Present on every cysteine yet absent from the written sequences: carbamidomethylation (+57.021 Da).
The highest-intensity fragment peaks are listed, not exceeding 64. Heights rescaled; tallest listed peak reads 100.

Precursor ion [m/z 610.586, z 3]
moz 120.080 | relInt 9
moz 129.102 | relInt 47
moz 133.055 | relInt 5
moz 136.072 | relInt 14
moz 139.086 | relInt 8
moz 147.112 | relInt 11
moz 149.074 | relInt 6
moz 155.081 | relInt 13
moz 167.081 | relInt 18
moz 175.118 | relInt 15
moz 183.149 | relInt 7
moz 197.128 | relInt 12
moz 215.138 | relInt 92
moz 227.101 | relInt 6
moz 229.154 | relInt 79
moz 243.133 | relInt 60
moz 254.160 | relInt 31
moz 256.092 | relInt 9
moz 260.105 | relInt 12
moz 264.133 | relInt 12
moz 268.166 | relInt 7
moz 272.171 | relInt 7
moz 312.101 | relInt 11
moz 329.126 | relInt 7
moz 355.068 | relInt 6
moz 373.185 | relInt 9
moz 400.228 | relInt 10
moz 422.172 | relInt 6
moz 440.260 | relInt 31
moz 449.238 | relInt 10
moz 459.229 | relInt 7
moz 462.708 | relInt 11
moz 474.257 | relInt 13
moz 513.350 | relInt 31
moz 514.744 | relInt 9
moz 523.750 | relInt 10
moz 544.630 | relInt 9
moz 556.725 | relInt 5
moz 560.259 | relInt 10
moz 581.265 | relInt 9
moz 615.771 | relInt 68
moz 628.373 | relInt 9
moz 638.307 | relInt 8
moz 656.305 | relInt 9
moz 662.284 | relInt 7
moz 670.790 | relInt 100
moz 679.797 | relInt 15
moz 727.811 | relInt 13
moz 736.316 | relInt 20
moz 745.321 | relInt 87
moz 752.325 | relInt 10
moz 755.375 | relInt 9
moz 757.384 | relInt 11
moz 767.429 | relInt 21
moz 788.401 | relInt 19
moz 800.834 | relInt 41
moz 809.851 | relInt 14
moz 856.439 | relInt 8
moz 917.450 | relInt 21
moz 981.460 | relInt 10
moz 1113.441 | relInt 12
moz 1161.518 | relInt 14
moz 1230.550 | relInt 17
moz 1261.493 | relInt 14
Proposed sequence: LEMQS[Phospho]DEECDRKPL
Chance of being right: 0.99
Other contenders: none
Modifications: phosphorylation on S5
Molecular formula: C70H117N20O31PS2
Share of listed intensity explained: 51%
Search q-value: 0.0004
Measured neutral mass: 1828.736 Da
Termini: one end was not made by the enzyme
Matched peaks: 215.138 a2, 745.321 y12-H3PO4^2, 229.154 y2, 615.771 y10-H3PO4^2, 243.133 b2, 800.834 b13-H3PO4^2, 513.350 y4, 917.450 y7, 788.401 y6, 1230.550 y10-H3PO4, 679.797 y11-H3PO4^2, 809.851 y13-H3PO4^2, 1161.518 y9, 260.105 internal MQ, 400.228 internal DRK, 560.259 internal CDRK, 523.750 y8^2, 581.265 y9^2, 628.373 y5, 514.744 y8-H2O^2, 459.229 y7^2

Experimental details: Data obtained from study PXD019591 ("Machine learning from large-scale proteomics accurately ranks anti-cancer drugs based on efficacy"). The specimen is from Homo sapiens. Sample conditions: material: cancer cell line. Proteins were proteolysed with trypsin. Data were collected on Q Exactive Plus.